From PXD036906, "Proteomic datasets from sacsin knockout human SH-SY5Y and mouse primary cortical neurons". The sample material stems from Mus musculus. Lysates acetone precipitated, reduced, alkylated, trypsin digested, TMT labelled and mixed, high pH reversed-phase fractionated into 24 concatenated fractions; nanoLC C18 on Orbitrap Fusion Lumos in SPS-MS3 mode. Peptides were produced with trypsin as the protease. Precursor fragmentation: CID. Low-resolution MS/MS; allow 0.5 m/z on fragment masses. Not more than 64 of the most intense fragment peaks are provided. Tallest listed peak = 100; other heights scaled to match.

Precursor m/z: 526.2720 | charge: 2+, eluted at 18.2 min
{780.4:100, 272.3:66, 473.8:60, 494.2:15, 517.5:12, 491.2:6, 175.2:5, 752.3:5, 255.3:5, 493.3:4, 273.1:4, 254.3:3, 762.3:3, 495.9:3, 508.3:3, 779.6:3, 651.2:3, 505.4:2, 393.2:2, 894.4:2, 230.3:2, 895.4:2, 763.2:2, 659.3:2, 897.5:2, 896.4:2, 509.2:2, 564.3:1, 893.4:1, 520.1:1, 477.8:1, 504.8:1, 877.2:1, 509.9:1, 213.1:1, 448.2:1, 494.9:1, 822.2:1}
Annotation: 175.2: y1, 272.3: y2, 393.2: b1, 651.2: b4, 780.4: b5, 254.3: y2-H2O, 255.3: y2-NH3, 762.3: b5-H2O, 752.3: a5, 517.5: prec-H2O++, 763.2: b5-H2O isotope
Best hit: [+229.1629]-YGNSEPR, 98%
Elemental formula: C42[13C]4H71N12[15N]O15; Monoisotopic mass: 1050.5297 Da; Cleavages seen: 4 of 6; Protein: Neurexin-3 (Nrxn3, Q6P9K9)